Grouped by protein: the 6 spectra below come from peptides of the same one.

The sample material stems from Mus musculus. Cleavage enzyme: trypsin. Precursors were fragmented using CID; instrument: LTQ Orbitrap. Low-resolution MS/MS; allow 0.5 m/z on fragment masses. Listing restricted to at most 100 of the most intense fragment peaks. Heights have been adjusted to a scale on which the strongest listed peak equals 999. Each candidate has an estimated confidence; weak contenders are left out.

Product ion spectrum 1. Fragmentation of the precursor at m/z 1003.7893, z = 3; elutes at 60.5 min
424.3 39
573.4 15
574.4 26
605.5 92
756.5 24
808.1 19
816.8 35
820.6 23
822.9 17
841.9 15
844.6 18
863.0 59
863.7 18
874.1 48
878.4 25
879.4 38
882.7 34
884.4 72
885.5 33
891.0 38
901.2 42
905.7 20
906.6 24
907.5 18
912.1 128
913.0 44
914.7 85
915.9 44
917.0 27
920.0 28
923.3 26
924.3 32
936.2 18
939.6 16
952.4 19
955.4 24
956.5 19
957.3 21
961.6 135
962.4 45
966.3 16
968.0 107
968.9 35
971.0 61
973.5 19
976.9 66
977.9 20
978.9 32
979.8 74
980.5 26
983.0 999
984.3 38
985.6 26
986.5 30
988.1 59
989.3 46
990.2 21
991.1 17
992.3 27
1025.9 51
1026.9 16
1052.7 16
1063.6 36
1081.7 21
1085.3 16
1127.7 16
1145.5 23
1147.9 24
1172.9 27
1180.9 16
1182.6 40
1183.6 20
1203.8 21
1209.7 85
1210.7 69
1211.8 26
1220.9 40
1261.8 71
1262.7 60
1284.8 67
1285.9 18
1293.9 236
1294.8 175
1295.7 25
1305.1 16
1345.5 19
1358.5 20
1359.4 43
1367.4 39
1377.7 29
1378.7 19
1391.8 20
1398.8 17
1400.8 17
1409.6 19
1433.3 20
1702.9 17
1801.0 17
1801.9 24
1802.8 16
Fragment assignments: 424.3 = b3 | 605.5 = y10^2 | 884.4 = y7 | 885.5 = y7+i | 912.1 = y23^3 | 914.7 = y16^2 | 988.1 = y17^2 | 1063.6 = b18^2 | 1182.6 = b9 | 1183.6 = b9+i | 1209.7 = y10 | 1210.7 = y10+i | 1293.9 = y22^2 or b22^2 | 1367.4 = y23^2 | 1409.6 = y12
Ranked matches:
* M[Oxidation]EFPEQEKFPSSFAEPLDKGEM[Oxidation]EFK, probability 99%

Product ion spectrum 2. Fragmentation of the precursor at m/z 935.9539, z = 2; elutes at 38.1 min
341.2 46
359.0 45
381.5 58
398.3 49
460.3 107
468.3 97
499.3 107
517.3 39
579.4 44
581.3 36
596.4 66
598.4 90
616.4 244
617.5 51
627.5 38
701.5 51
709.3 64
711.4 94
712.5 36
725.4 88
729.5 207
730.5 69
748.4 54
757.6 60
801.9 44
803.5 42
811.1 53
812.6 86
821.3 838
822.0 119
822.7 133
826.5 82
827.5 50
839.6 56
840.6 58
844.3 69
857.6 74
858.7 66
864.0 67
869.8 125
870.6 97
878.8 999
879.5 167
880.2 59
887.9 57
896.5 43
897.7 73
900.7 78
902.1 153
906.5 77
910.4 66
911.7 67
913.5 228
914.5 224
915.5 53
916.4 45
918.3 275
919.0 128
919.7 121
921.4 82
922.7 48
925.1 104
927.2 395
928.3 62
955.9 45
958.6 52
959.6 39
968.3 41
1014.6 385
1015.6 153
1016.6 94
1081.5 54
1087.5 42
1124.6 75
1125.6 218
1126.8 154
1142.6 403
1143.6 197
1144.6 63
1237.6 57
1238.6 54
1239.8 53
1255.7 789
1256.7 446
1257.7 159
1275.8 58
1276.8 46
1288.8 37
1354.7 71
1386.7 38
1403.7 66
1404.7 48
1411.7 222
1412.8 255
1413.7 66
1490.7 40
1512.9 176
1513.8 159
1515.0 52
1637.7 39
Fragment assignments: 341.2 = b3-H2O | 460.3 = b4 | 468.3 = y4 | 499.3 = b5-H2O | 517.3 = b5 | 579.4 = y5-NH3 | 596.4 = y5 | 598.4 = b6-H2O | 616.4 = b6 | 617.5 = b6+i | 701.5 = a7 | 711.4 = b7-H2O | 725.4 = y6 | 729.5 = b7 | 730.5 = b7+i | 821.3 = y15^2 | 826.5 = y7 | 827.5 = y7+i | 839.6 = b8-H2O | 840.6 = b8-NH3 | 857.6 = b8 | 869.8 = y16-H2O^2 | 878.8 = y16^2 | 896.5 = y8-NH3 | 913.5 = y8 | 927.2 = parent-H2O^2 | 958.6 = b9 | 959.6 = b9+i | 1014.6 = y9 | 1015.6 = y9+i | 1124.6 = y10-H2O | 1125.6 = y10-NH3 | 1126.8 = y10-NH3+i | 1142.6 = y10 | 1143.6 = y10+i | 1255.7 = y11 | 1256.7 = y11+i | 1275.8 = b12 | 1276.8 = b12+i | 1354.7 = y12 | 1386.7 = b13-NH3 | 1403.7 = b13 | 1404.7 = b13+i | 1411.7 = y13 | 1490.7 = b14 | 1512.9 = y14 | 1513.8 = y14+i | 1637.7 = b15
Ranked matches:
* DDKTGVIQTSTEQSFSK, probability 99%

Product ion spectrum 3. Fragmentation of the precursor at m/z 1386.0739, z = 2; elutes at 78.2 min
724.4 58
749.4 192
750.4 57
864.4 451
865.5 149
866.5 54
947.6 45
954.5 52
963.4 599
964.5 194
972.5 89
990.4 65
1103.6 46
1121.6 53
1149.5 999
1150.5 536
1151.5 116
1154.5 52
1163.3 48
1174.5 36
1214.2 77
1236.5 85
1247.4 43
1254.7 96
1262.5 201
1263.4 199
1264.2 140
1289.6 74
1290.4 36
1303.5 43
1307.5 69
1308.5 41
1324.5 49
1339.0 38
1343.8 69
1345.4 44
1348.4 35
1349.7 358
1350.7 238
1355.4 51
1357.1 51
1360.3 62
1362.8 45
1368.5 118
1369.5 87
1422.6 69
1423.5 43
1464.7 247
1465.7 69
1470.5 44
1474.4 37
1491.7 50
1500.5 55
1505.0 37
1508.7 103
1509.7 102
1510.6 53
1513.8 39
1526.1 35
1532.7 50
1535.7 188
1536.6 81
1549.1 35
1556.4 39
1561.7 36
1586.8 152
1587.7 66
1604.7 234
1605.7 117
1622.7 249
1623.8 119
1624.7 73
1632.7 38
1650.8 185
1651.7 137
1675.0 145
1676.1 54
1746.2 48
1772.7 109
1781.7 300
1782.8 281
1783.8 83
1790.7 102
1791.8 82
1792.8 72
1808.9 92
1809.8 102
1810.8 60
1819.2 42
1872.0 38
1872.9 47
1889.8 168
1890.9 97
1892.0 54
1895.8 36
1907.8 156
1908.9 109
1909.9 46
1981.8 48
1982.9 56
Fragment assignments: 749.4 = y6 | 750.4 = y6+i | 864.4 = y7 | 865.5 = y7+i | 963.4 = y8 | 964.5 = y8+i | 972.5 = b9-H2O | 990.4 = b9 | 1103.6 = b10-H2O | 1121.6 = b10 | 1149.5 = y9 | 1150.5 = y9+i | 1236.5 = b11 | 1262.5 = y10 | 1263.4 = y10+i | 1289.6 = b12-H2O | 1290.4 = b12-H2O+i | 1307.5 = b12 | 1308.5 = b12+i | 1349.7 = y11 | 1350.7 = y11+i | 1422.6 = b13 | 1423.5 = b13+i | 1464.7 = y12 | 1465.7 = y12+i | 1491.7 = b14-H2O | 1535.7 = y13 | 1536.6 = y13+i | 1604.7 = b15-H2O | 1605.7 = b15-H2O+i | 1622.7 = b15 | 1623.8 = b15+i | 1632.7 = y14-H2O | 1650.8 = y14 | 1651.7 = y14+i | 1781.7 = y15 | 1782.8 = y15+i | 1790.7 = b16-H2O | 1791.8 = b16-H2O+i | 1808.9 = b16 | 1809.8 = b16+i | 1889.8 = b17-H2O | 1890.9 = b17-H2O+i | 1907.8 = b17 | 1908.9 = b17+i | 1981.8 = y17 | 1982.9 = y17+i
Ranked matches:
* DETTIDDSIMDADSLWVDTQDDDR, probability 99%

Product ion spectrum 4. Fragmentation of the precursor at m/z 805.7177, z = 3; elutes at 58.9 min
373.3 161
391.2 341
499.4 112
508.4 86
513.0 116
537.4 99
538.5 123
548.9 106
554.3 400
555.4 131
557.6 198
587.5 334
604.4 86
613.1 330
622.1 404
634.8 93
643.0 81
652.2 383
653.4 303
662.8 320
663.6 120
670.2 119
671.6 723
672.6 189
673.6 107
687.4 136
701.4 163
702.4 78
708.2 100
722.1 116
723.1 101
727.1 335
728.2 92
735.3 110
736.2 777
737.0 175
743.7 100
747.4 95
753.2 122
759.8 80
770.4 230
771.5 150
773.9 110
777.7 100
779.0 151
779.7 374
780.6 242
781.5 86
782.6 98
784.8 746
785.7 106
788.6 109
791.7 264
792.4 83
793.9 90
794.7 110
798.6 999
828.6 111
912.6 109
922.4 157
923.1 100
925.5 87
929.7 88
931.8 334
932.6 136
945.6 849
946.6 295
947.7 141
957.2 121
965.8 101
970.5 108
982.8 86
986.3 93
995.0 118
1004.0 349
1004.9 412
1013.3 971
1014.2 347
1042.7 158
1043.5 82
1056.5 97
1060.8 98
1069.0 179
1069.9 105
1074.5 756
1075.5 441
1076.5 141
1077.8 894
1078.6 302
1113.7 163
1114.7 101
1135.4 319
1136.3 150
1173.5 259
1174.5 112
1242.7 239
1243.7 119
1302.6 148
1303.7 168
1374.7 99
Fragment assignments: 373.3 = y3-H2O | 391.2 = y3 | 554.3 = y4 | 555.4 = y4+i | 557.6 = b12^2 | 587.5 = y9^2 | 622.1 = b13^2 | 671.6 = b14^2 | 687.4 = y11^2 | 701.4 = y5 | 702.4 = y5+i | 727.1 = b15-H2O^2 | 736.2 = b15^2 | 794.7 = y13^2 | 798.6 = y6 | 828.6 = b9 | 931.8 = b18^2 | 945.6 = y7 | 946.6 = y7+i | 1013.3 = b19^2 | 1042.7 = b11 | 1056.5 = y8-H2O | 1074.5 = y8 | 1075.5 = y8+i | 1077.8 = b20^2 | 1113.7 = b12 | 1114.7 = b12+i | 1135.4 = b21^2 | 1173.5 = y9 | 1174.5 = y9+i | 1242.7 = b13 | 1243.7 = b13+i | 1302.6 = y10
Ranked matches:
* NKLEGAGSATIAEVEM[Oxidation]PFYEDK, probability 99%

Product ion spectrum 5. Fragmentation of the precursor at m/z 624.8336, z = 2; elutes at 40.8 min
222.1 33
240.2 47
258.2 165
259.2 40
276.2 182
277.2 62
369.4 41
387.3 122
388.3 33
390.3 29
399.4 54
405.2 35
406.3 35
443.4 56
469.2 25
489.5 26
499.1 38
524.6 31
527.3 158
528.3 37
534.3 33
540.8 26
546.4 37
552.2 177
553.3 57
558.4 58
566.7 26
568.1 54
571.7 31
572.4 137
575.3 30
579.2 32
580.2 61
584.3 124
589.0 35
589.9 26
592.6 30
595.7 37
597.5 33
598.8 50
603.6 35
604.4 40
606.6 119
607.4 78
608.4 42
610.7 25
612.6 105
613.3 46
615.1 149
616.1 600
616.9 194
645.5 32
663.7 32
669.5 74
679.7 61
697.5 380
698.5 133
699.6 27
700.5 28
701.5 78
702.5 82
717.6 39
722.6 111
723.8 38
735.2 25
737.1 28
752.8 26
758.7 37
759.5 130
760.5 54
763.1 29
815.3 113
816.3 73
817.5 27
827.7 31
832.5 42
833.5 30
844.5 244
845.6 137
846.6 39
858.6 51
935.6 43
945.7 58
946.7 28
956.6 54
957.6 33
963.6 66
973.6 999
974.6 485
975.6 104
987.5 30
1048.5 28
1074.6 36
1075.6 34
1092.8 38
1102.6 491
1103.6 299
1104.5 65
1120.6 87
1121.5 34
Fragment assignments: 258.2 = a2 or y2-H2O | 276.2 = y2 | 387.3 = y3-H2O | 399.4 = b3 | 405.2 = y3 | 527.3 = b4 | 528.3 = b4+i | 534.3 = y4-H2O | 552.2 = y4 | 553.3 = y4+i | 584.3 = b5 | 616.1 = parent-H2O^2 | 697.5 = b6 | 698.5 = b6+i | 722.6 = y6 | 832.5 = y7-H2O | 844.5 = b7 | 845.6 = b7+i | 956.6 = b8-NH3 | 957.6 = b8-NH3+i | 963.6 = y8 | 973.6 = b8 | 974.6 = b8+i | 1102.6 = b9 | 1103.6 = b9+i
Ranked matches:
* REIQGLFEEK, probability 99%

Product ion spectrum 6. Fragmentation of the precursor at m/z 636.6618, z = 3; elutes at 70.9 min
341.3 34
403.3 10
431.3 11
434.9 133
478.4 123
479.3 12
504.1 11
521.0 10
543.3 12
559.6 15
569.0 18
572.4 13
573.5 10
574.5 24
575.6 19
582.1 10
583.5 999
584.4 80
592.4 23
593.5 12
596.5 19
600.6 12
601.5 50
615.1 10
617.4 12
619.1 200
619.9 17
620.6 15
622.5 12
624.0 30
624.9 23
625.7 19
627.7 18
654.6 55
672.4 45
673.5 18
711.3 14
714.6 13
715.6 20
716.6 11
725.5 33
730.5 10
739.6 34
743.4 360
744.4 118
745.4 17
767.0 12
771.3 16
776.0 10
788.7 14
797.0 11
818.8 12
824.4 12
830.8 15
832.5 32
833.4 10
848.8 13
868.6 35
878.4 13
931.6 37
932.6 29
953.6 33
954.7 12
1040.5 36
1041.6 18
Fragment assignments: 434.9 = y8^2 | 478.4 = y9^2 | 574.5 = y11-H2O^2 | 583.5 = y11^2 | 601.5 = b5 | 619.1 = y12^2 | 672.4 = b6 | 673.5 = b6+i | 725.5 = b7-H2O | 739.6 = y15^2 | 743.4 = b7 | 744.4 = b7+i | 832.5 = y16^2 | 868.6 = y8 | 953.6 = b9 | 954.7 = b9+i | 1040.5 = b10 | 1041.6 = b10+i
Ranked matches:
* DEWGLAAPISPGPLTPMR, probability 99%

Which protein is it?
Microtubule-associated protein 2 (Map2, P20357).